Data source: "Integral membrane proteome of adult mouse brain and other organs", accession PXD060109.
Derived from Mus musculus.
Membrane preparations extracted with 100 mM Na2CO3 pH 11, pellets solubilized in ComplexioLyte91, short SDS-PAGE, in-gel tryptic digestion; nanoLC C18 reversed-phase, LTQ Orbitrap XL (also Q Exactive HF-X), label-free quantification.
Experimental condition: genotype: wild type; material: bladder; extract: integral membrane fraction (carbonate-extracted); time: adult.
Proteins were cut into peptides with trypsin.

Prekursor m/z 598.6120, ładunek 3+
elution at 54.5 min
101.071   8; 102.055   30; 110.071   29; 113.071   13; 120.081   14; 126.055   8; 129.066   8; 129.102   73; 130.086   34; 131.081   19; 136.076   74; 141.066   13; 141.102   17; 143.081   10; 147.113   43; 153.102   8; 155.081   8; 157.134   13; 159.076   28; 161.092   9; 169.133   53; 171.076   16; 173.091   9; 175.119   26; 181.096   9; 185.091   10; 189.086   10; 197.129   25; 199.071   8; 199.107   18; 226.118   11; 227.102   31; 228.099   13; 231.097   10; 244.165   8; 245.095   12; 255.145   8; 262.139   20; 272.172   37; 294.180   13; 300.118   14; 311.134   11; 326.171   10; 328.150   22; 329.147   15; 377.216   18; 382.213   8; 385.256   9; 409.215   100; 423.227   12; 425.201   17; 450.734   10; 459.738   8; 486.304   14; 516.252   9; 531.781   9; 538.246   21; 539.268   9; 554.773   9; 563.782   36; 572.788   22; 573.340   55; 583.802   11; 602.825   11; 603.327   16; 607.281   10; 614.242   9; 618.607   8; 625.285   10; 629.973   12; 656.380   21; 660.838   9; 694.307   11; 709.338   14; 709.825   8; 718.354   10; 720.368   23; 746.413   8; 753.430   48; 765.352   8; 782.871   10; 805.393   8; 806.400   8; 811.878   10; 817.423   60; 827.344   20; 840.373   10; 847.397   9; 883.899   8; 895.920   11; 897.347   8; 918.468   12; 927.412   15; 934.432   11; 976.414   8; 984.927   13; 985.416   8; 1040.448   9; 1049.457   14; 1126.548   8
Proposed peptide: GTSTESSPETPM[Oxidation]STLPR
P(correct): 99%
Close rivals: nothing close
Modified residues: oxidation on M12 | Molecular formula: C72H120N20O31S | Monoisotopic mass: 1792.8149 Da | Precursor error: -0.4 ppm | From protein: Uroplakin-2 (Upk2, P38575) | Taxon: Mus musculus | Neutral mass: 1792.814 Da | Stretches of unproven order: G1-T2, S3-S7, P8-E9
Interpreted peaks: 175.119 y1+, 272.172 y2+, 385.256 y3+, 486.304 y4+, 573.340 y5+, 720.368 y6+, 817.423 y7+, 409.215 y7++, 918.468 y8+, 459.738 y8++, 572.788 y10++, 159.076 b2+, 255.145 y2-NH3+, 753.430 y7-CH4SO+, 377.216 y7-CH4SO++, 450.734 y8-H2O++, 1126.548 y10-H2O+, 563.782 y10-H2O++, 141.066 b2-H2O+, 228.099 b3-H2O+, 329.147 b4-H2O+, 131.081 a2+, 328.150 internal-PET, 425.201 internal-PETP, 102.055 imm E